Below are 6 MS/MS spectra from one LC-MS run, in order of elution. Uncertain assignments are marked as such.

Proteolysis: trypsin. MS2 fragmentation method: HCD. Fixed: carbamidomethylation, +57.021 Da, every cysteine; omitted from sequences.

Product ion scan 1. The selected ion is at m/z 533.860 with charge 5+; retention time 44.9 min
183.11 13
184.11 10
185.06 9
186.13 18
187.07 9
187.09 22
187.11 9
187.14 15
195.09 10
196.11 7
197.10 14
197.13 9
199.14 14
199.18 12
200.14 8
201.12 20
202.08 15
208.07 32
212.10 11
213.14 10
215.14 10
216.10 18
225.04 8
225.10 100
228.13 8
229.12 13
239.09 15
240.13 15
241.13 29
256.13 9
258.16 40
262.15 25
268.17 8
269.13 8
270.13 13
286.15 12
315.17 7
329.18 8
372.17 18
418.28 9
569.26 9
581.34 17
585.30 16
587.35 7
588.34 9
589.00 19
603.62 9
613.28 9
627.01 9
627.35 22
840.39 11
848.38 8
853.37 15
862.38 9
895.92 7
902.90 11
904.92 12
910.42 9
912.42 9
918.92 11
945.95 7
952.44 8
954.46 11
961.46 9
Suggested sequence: unidentified
Observed mass: 2664.264 Da

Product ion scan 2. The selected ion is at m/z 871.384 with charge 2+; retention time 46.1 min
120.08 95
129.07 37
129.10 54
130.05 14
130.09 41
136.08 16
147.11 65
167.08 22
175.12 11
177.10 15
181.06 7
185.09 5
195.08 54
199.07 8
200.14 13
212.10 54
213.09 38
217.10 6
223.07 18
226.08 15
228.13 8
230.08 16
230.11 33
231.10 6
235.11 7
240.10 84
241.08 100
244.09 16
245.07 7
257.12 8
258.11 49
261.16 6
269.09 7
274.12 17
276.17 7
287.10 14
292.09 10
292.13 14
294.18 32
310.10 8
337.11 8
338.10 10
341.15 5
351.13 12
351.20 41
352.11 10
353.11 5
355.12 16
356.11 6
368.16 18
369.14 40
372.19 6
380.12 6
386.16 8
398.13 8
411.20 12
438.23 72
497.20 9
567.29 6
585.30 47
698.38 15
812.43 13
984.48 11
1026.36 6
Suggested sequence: none found
Observed mass: 1740.753 Da

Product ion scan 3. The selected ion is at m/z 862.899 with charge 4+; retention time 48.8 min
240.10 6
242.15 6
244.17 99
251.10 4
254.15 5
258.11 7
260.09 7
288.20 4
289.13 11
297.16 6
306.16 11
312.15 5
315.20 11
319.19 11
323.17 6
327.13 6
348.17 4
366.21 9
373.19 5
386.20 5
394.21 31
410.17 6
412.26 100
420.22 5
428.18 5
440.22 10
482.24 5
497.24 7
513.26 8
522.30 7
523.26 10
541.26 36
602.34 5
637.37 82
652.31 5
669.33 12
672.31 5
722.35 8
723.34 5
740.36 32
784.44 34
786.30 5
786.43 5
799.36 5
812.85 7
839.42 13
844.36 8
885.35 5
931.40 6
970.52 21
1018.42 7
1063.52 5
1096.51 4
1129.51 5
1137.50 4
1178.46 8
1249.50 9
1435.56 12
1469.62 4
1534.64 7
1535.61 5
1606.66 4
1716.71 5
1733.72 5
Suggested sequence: unidentified
Observed mass: 3447.567 Da

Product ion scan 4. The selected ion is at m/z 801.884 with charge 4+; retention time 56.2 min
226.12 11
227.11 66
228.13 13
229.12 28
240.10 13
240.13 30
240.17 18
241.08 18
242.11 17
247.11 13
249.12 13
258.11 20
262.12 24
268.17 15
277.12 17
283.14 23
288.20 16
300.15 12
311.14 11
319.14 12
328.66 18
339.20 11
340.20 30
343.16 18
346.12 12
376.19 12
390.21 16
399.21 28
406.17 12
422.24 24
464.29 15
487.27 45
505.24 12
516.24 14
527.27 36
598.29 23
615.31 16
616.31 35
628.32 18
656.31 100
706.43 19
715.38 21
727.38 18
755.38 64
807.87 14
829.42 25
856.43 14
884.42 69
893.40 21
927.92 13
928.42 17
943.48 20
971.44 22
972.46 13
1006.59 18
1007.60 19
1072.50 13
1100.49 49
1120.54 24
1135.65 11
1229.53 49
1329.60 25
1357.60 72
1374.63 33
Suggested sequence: unassigned
Observed mass: 3203.507 Da

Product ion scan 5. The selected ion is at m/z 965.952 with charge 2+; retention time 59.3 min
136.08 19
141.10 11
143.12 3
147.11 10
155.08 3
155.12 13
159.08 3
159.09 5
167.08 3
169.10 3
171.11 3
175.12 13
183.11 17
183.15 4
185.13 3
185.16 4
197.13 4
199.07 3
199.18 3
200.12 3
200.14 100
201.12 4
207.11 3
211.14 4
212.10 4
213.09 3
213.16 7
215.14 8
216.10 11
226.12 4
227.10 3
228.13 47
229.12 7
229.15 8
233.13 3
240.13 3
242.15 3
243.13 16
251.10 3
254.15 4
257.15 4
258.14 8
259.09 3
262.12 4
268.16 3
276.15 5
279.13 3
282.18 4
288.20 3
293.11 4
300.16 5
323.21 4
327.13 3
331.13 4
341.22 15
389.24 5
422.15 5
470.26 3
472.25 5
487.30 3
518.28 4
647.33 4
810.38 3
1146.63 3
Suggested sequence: not identified
Observed mass: 1929.889 Da

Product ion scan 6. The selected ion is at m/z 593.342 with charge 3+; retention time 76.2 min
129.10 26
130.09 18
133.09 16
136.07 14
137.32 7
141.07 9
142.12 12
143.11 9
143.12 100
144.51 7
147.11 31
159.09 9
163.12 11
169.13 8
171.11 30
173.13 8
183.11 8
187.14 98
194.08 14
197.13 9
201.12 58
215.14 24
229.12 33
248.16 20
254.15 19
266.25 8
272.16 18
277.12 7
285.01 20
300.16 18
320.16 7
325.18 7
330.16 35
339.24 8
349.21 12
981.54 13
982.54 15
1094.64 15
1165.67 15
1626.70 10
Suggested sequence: unassigned
Observed mass: 1777.004 Da